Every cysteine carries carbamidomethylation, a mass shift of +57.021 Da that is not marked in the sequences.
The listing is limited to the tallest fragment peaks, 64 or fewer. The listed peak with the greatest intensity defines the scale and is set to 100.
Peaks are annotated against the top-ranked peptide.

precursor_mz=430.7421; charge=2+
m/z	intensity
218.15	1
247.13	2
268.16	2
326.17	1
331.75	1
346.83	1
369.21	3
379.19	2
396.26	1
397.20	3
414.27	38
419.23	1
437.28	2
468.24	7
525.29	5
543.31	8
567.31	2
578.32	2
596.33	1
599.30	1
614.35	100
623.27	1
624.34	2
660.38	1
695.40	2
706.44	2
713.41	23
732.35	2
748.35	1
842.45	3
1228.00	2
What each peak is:
414.27 y4
543.31 y5
614.35 y6
713.41 y7
525.29 y5-H2O
596.33 y6-H2O
695.40 y7-H2O
Rank 1: FVAEPVAK
Assignment confidence: 99%
Bond coverage: 4 of 7 | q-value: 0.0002 | Protein: Mannitol-1-phosphate 5-dehydrogenase (PDIGIT_LOCUS10693, A0A9W4XR37) | Precursor neutral mass: 859.470 Da | Residues the ladder does not order: P5-K8

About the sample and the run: Sample species: Periconia digitata. Sample details: strain: Y3 (CNCM I-4278); material: mycelium. Digestion enzyme: trypsin. These spectra were measured on timsTOF Pro.